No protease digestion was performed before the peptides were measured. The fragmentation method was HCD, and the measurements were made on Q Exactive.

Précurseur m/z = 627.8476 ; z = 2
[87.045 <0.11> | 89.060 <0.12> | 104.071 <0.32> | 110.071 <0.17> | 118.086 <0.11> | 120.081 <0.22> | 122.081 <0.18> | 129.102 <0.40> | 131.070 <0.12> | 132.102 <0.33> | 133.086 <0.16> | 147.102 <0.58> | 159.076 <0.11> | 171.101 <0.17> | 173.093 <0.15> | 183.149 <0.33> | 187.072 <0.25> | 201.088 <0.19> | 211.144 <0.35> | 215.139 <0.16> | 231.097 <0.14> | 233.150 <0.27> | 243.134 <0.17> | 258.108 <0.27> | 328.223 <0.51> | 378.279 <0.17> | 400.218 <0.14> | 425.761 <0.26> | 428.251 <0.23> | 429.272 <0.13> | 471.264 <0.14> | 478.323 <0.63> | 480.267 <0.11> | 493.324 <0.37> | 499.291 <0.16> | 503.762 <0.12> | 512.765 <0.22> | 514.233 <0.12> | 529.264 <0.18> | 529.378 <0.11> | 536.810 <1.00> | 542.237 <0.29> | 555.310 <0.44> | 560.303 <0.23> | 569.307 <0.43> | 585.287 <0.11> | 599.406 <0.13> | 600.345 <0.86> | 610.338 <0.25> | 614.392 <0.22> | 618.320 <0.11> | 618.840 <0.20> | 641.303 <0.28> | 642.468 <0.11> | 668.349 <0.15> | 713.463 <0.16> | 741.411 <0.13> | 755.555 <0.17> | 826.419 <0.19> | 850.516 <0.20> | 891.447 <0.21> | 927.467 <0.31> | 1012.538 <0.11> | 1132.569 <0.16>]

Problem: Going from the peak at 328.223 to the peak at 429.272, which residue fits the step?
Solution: Delta = 101.049; match: threonine (T) (residue mass 101.048).

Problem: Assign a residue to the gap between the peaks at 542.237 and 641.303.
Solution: Subtraction gives 99.066, which matches the residue mass of valine (V) (99.068).

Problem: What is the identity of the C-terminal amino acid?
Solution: V, that is, valine.

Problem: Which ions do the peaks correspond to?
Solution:
imm. H 110.071
y1 118.086
imm. F 120.081
a2 159.076
b2 187.072
b3 258.108
y3 328.223
y8++ 425.761
y4 429.272
y9++ 499.291
b10-H2O++ 503.762
b10++ 512.765
b5 542.237
b11-H2O++ 560.303
b11++ 569.307
y6 614.392
p-H2O++ 618.840
b6 641.303
y7 713.463
b8 826.419
y8 850.516
b9 927.467

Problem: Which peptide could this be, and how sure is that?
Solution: GEAFHVGKTPIV
Confidence: 99%

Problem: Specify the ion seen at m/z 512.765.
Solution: m/z 512.765 is due to b10++, that is, the first 10 residues (GEAFHVGKTP), charge 2+.